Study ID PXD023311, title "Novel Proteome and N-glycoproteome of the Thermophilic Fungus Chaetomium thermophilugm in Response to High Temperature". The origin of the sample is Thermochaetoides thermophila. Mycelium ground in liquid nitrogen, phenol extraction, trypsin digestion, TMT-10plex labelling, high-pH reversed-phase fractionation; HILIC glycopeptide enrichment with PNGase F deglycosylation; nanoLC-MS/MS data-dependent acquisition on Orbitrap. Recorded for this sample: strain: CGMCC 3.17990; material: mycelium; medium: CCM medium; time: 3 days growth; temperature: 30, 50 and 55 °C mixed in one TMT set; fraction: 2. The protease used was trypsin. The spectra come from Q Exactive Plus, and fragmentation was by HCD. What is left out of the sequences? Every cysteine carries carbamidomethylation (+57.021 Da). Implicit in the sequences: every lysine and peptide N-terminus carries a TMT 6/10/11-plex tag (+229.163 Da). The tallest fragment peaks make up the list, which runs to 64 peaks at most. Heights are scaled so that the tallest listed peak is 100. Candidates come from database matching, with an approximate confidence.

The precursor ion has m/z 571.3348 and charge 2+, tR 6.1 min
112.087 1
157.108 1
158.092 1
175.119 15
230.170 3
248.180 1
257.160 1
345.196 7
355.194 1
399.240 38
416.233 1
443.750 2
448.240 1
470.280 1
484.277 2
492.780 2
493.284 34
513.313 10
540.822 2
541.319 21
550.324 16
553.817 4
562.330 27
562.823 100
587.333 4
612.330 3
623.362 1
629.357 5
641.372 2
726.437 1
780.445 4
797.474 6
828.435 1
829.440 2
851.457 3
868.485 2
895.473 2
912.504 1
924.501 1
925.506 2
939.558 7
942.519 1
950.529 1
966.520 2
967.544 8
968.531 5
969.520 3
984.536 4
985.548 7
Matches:
1. DAGRPAAVR | 0.98
Organism: Chaetomium thermophilum
Explained peaks: {"175.119": "y1+", "513.313": "y5+", "257.160": "y5++", "726.437": "y7+", "797.474": "y8+", "399.240": "y8++", "345.196": "b1+", "416.233": "b2+", "629.357": "b4+", "868.485": "b7+", "967.544": "b8+", "484.277": "b8++", "157.108": "y1-H2O+", "158.092": "y1-NH3+", "780.445": "y8-NH3+", "612.330": "b4-NH3+", "355.194": "b5-NH3++", "851.457": "b7-NH3+", "950.529": "b8-NH3+", "939.558": "a8+", "562.330": "precursor-H2O++", "562.823": "precursor-NH3++", "112.087": "immonium R-NH3", "230.170": "intact tag"}